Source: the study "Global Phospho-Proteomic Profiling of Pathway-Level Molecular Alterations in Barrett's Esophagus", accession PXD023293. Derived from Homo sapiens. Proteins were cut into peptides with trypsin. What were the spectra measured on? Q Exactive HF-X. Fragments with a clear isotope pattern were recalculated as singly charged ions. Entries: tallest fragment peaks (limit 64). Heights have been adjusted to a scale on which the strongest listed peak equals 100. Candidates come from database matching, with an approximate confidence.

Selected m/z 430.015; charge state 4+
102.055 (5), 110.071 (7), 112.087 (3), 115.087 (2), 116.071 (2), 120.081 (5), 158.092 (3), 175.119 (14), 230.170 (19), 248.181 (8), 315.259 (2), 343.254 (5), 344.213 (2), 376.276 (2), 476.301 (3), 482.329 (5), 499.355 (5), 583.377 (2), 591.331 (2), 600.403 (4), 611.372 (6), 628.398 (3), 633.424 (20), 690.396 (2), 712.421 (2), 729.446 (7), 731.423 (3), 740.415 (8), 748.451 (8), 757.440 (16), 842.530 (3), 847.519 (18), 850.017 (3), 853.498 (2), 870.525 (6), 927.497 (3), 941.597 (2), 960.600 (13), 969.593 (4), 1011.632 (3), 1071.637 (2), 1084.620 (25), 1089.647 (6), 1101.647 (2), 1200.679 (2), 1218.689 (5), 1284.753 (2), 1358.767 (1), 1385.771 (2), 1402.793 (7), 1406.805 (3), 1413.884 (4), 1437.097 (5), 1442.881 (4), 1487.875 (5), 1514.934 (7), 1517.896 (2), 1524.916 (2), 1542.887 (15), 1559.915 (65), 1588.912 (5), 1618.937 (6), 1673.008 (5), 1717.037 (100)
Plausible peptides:
* (tmt)-LREEIVDK(tmt)TR: very strong
Modified residues: a TMT 6/10/11-plex tag on the N-terminus and a TMT 6/10/11-plex tag on K8
Formula: C69[13C]8H135N19[15N]2O22
Calculated mass: 1716.0300 Da
Matched intensity: 64%
Source protein: Periplakin (PPL, O60437)
Organism: Homo sapiens
Stretches of unproven order: K8-T9
What each peak is: y1 at 175.119, y3 at 633.424, y4 at 748.451, y5 at 847.519, y6 at 960.600, y7 at 1089.647, y8 at 1218.689, b1 at 343.254, b2 at 499.355, b3 at 628.398, b4 at 757.440, b5 at 870.525, b6 at 969.593, b7 at 1084.620, y1-NH3 at 158.092, y4-NH3 at 731.423, y7-H2O at 1071.637, y8-H2O at 1200.679, b2-NH3 at 482.329, b3-NH3 at 611.372, b4-NH3 at 740.415, b5-NH3 at 853.498, b9-H2O at 1524.916, a1 at 315.259, a3 at 600.403, a4 at 729.446, a5 at 842.530, a6 at 941.597, prec at 1717.037, Imm-E at 102.055, Imm-R-NH3 at 112.087, cleaved tag at 230.170